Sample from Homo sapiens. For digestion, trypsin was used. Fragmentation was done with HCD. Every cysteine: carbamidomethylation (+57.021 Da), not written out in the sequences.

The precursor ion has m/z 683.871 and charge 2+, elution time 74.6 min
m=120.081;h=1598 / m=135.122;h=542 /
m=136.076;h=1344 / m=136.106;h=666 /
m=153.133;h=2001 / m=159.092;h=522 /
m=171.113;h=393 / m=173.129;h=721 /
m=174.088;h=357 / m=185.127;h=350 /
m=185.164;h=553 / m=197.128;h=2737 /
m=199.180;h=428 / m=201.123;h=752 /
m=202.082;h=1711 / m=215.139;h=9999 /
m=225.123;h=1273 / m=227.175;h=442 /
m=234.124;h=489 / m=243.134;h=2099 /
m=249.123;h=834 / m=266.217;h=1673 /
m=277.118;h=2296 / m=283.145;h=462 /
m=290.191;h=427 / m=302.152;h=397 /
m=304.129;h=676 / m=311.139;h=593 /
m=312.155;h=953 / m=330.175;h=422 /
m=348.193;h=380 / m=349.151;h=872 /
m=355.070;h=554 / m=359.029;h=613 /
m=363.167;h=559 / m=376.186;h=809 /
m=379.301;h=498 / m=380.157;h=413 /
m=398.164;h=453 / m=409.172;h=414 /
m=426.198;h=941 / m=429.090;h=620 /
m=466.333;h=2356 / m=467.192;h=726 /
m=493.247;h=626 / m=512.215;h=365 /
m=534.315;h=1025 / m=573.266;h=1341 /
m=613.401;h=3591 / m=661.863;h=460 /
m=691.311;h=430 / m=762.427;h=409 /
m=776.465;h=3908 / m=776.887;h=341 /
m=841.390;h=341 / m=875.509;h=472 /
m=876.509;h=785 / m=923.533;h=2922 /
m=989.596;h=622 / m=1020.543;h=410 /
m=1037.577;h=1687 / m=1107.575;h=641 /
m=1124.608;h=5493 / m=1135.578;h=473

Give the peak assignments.
153.133: y1+ +K(+6), 266.217: y2+ +I, 379.301: y3+ +I, 466.333: y4+ +S, 613.401: y5+ +F, 776.465: y6+ +Y, 923.533: y7+ +F, 1037.577: y8+ +N, 1124.608: y9+ +S, 243.134: b2+ +EL, 135.122: y1-H2O+, 136.106: y1-NH3+, 1020.543: y8-NH3+, 1107.575: y9-NH3+, 225.123: b2-H2O+, 312.155: b3-H2O+, 426.198: b4-H2O+, 573.266: b5-H2O+, 215.139: a2+, 173.129: internal LS-CO, 174.088: internal SN-CO, 199.180: internal II-CO, 201.123: internal LS, 202.082: internal SN, 227.175: internal II, 283.145: internal FY-CO, 311.139: internal FY, 348.193: internal FSI, 349.151: internal SNF, 380.157: internal YFS-H2O, 398.164: internal YFS, 512.215: internal SNFY, 120.081: Imm-F, 136.076: Imm-Y

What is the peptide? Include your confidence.
ELSNFYFSIIK(+6) - 99%

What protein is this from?
Isoleucine--tRNA ligase, mitochondrial (IARS2, Q9NSE4), residues 793 to 803.

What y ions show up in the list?
y1, y2, y3, y4, y5, y6, y7, y8 and y9.